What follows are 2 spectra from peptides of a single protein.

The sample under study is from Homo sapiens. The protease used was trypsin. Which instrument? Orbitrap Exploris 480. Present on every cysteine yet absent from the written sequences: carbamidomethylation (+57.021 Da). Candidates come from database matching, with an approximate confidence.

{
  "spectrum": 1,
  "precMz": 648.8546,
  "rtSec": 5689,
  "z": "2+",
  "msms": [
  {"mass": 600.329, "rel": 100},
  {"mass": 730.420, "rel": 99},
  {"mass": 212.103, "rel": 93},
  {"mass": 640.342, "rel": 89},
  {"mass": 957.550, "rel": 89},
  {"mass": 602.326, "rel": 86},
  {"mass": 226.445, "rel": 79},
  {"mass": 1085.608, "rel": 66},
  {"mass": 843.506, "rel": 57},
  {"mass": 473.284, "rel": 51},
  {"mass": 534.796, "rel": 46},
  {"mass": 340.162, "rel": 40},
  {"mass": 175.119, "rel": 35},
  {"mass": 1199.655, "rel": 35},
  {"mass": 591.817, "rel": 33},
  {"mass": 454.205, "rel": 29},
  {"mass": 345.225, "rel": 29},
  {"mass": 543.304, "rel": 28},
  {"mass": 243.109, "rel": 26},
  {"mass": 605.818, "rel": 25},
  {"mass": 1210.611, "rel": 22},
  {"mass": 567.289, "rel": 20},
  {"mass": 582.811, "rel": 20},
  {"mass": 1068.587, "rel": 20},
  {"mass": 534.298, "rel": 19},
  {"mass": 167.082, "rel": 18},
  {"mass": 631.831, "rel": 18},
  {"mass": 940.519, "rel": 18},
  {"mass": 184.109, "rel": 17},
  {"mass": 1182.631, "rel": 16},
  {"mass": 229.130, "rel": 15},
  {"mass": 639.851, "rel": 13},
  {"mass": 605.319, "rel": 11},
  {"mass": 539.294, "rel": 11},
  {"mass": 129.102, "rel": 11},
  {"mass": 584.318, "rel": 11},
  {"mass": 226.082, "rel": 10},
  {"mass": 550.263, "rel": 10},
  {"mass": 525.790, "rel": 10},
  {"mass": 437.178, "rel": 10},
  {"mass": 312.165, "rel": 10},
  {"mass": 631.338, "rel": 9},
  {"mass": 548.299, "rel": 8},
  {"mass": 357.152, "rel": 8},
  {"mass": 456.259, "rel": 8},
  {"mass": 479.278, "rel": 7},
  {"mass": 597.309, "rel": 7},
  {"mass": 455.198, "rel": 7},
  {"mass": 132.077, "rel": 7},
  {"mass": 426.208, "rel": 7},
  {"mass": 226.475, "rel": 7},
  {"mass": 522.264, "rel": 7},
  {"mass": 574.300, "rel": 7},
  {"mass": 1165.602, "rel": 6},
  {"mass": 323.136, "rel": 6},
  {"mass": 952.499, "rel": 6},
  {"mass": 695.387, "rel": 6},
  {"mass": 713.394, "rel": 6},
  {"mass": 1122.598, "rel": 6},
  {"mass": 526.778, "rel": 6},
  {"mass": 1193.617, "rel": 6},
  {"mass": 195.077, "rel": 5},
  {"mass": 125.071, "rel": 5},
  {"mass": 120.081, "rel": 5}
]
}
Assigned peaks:
| m/z | ion |
|---|---|
| 175.119 | y1 |
| 184.109 | a2 |
| 195.077 | b2-NH3 |
| 212.103 | b2 |
| 243.109 | internal NQ |
| 312.165 | a3 |
| 323.136 | b3-NH3 |
| 340.162 | b3 |
| 345.225 | y3 |
| 357.152 | internal NQN |
| 426.208 | a4 |
| 437.178 | b4-NH3 |
| 454.205 | b4 |
| 456.259 | y4-NH3 |
| 473.284 | y4 |
| 479.278 | y8²⁺ |
| 534.298 | y9-H2O²⁺ |
| 534.796 | y9-NH3²⁺ |
| 539.294 | a5 |
| 543.304 | y9²⁺ |
| 550.263 | b5-NH3 |
| 567.289 | b5 |
| 584.318 | y5-H2O |
| 591.817 | y10-NH3²⁺ |
| 600.329 | y10²⁺ |
| 602.326 | y5 |
| 639.851 | precursor-H2O²⁺ |
| 640.342 | precursor-NH3²⁺ |
| 695.387 | b6 |
| 713.394 | y6-NH3 |
| 730.420 | y6 |
| 843.506 | y7 |
| 940.519 | y8-NH3 |
| 957.550 | y8 |
| 1068.587 | y9-NH3 |
| 1085.608 | y9 |
| 1122.598 | b10 |
| 1182.631 | y10-NH3 |
| 1199.655 | y10 |
Proposed sequence: PNQNLKEQGLR
Confidence: confident, 99%
Lower-ranked matches: -

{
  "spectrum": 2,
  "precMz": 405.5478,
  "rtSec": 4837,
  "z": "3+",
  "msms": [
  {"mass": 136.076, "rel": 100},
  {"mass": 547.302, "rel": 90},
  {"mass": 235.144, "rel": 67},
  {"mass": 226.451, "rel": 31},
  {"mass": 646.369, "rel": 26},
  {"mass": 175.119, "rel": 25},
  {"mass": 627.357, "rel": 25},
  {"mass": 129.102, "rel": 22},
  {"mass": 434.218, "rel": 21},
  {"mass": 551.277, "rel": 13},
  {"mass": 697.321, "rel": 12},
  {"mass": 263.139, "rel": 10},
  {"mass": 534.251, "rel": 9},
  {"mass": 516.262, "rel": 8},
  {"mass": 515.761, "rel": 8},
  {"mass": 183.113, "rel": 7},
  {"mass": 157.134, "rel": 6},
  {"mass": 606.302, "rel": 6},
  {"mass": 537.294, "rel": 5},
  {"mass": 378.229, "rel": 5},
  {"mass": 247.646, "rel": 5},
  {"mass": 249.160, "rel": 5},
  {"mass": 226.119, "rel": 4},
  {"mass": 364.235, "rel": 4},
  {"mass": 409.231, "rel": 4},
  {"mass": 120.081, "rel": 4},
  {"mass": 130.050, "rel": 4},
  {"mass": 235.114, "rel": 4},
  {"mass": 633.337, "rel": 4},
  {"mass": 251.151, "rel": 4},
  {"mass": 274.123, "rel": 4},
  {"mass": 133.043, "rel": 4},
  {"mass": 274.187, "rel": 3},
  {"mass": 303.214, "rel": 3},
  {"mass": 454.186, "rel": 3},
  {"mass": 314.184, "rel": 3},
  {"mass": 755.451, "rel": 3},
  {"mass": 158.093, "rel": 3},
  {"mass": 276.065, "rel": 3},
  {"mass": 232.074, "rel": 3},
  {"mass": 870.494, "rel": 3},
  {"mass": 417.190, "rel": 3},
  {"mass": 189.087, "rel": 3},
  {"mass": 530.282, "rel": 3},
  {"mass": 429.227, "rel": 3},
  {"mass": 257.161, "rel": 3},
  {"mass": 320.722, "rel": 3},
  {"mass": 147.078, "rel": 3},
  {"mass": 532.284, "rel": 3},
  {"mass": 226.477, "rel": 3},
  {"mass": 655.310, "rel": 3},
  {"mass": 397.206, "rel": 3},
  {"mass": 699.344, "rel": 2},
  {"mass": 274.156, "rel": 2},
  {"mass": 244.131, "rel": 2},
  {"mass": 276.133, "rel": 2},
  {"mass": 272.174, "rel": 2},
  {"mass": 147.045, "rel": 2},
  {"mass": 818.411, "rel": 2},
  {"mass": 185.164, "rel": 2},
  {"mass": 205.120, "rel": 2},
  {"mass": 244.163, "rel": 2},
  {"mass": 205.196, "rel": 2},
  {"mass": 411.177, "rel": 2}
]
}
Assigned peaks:
| m/z | ion |
|---|---|
| 133.043 | imm C(cam) |
| 157.134 | a2 |
| 158.093 | y1-NH3 |
| 175.119 | y1 |
| 257.161 | y2-NH3 |
| 274.187 | y2 |
| 314.184 | y5²⁺ |
| 378.229 | y6²⁺ |
| 515.761 | y8²⁺ |
| 516.262 | y8²⁺ iso1 |
| 551.277 | y9²⁺ |
| 627.357 | y5 |
| 755.451 | y6 |
Proposed sequence: IACDKPQQVR
Confidence: confident, 99%
Lower-ranked matches: -

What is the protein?
Collagen alpha-2(VI) chain (COL6A2, P12110).

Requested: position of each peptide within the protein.
PNQNLKEQGLR (192-202), IACDKPQQVR (775-784).

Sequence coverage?
Residue count: 21 covered of 1019 total (2%).